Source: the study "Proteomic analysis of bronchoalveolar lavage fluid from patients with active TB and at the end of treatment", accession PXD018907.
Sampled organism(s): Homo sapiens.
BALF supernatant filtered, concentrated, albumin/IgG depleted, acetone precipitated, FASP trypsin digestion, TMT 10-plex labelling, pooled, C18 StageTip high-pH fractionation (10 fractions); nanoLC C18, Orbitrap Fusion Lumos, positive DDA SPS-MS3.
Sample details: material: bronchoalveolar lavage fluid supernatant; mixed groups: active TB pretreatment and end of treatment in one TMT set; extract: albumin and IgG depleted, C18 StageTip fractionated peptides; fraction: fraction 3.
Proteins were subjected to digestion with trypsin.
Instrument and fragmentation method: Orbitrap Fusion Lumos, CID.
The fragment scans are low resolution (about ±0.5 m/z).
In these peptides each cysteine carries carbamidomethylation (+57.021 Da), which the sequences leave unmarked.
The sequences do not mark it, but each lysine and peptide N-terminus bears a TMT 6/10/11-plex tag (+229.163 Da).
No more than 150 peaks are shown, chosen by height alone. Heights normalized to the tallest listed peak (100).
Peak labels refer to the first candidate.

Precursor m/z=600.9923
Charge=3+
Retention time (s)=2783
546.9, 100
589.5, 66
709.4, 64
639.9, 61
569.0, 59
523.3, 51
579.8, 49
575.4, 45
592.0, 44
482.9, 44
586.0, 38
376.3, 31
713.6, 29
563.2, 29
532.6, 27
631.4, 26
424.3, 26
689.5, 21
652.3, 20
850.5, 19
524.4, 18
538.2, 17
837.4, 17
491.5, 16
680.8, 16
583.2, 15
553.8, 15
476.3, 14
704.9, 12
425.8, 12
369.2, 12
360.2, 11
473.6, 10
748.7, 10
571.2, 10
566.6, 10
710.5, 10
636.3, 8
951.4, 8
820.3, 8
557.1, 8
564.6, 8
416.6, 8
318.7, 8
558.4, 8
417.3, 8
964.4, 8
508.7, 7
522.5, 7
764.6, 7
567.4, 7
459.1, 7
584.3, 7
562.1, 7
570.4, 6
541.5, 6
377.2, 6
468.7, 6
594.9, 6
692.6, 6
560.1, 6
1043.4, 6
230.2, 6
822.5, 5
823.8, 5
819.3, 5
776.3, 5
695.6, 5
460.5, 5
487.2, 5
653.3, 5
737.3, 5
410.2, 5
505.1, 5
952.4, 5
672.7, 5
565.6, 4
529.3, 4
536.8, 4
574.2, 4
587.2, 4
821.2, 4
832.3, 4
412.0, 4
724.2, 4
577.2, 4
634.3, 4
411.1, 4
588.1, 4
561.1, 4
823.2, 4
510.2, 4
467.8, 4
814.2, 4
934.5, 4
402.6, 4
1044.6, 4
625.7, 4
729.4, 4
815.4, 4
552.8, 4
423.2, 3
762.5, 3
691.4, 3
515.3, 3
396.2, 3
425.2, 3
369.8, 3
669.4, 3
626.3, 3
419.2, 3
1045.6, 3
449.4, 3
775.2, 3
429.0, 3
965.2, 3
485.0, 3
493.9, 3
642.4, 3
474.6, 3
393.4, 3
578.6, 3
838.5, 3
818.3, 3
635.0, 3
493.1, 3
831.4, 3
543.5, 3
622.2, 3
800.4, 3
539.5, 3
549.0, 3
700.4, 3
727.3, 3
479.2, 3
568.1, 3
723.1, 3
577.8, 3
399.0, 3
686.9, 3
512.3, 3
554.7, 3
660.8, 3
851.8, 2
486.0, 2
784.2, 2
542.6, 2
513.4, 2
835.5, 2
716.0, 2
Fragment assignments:
mz,ion
376.3,y1
523.3,y2
652.3,y3
709.4,y4
837.4,y5
951.4,y6
476.3,y6^2
532.6,y7^2
583.2,y8^2
689.5,y10^2
424.3,b2
636.3,b4
737.3,b5
369.2,b5^2
850.5,b6
425.8,b6^2
482.9,b7^2
546.9,b8^2
575.4,b9^2
639.9,b10^2
713.6,b11^2
377.2,y1 M+1
425.2,b2 M+1
524.4,y2 M+1
653.3,y3 M+1
710.5,y4 M+1
838.5,y5 M+1
952.4,y6 M+1
Peptide candidates: {"GHPDTLNQGEFK": 0.99}
Modifications: only the fixed ones | Intensity explained: 44% | Backbone bonds with an ion: 9 of 11 | Protein match: Protein S100-A9 (S100A9, P06702) | Location: 27-38 | Species: Homo sapiens | Measured neutral mass: 1799.955 Da | Termini: one end was not made by the enzyme | Order taken from the database: G1-H2, P3-D4